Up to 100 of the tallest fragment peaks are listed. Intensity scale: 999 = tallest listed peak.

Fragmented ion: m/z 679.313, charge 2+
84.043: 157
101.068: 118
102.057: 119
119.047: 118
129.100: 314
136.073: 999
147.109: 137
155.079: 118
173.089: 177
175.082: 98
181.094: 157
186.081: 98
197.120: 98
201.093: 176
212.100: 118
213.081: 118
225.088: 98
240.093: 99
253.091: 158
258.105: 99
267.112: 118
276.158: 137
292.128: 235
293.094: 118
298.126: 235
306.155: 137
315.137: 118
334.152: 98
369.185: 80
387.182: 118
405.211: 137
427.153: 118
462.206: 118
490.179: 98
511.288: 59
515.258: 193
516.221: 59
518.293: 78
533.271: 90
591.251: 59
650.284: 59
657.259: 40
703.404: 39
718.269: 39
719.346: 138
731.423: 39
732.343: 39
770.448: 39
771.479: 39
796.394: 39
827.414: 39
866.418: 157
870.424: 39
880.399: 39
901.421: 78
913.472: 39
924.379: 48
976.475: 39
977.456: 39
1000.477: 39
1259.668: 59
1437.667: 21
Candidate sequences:
1) EAYQFWQEEK [99%]
Mods: none | Theoretical neutral mass: 1356.5986 Da | Matched intensity: 40% | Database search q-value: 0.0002 | Neutral mass: 1356.611 Da
Peaks accounted for:
m/z 136.073: imm. Y
m/z 515.258: y4-H2O
m/z 173.089: a2
m/z 201.093: b2
m/z 866.418: y6
m/z 84.043: imm. E-H2O
m/z 719.346: y5
m/z 147.109: y1
m/z 276.158: y2
m/z 405.211: y3
m/z 102.057: a1
m/z 387.182: y3-H2O
m/z 533.271: y4
m/z 516.221: y4-NH3
m/z 976.475: y7-H2O
m/z 977.456: y7-NH3

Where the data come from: Digestion of the proteins employed trypsin.